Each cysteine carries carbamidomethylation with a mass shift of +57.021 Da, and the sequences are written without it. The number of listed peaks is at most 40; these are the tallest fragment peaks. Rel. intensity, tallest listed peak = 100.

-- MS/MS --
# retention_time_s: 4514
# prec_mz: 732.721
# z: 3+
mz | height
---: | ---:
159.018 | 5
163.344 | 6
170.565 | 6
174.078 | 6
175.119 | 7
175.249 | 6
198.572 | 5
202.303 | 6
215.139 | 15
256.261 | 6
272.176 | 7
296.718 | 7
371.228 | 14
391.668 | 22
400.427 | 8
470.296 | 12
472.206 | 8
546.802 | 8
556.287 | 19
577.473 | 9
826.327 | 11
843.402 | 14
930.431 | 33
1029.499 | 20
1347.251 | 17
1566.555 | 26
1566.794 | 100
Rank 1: ITGVIVPGTSEIVSASEAFYR
Certainty: probable
Formula: C99H158N24O32; Theoretical neutral mass: 2195.1474 Da; Backbone bonds with an ion: 7 of 20; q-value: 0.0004; Precursor neutral mass: 2195.141 Da
Fragment annotation:
930.431	y8+
1029.499	y9+
556.287	y4+
215.139	b2+
843.402	y7+
371.228	b4+
472.206	internal-PGTSE
175.119	y1+

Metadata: Material from Schistosoma mansoni was analysed. Sample conditions: material: esophageal fragment of adult worm; time: adult, 45 days after mouse infection. Digestion: trypsin. Data were collected on Q Exactive HF.